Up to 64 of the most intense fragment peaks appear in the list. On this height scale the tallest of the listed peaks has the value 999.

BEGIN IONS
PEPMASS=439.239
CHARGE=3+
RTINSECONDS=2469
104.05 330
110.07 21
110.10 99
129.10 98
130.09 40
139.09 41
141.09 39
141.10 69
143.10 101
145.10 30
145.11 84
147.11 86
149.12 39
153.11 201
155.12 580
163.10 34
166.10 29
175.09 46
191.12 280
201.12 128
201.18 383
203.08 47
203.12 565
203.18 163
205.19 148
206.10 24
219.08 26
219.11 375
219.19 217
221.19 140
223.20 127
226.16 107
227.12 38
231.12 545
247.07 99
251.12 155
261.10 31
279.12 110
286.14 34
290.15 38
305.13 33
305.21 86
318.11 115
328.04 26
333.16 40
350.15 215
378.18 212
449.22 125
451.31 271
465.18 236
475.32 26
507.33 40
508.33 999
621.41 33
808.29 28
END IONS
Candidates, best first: {"VMFAMDIGK(+304.21)": "secure, 99%"}
Molecular formula: C52[13C]7H98N13[15N]O15S2; Share of listed intensity explained: 46%; Backbone bonds with an ion: 6 of 8; Order not shown by the fragments: V1-M2, M5-D6
Interpreted peaks:
508.33  y2
203.12  a2
231.12  b2
104.05  imm(M)
451.31  y1
465.18  int. FAMD
350.15  int. MFA
378.18  b3
449.22  b4
226.16  y1++
305.21  tag ion
286.14  int. DIG
621.41  y3

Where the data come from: Sample from Ctenopharyngodon idella. Enzyme used for proteolysis: trypsin. The peptides were measured on Q Exactive.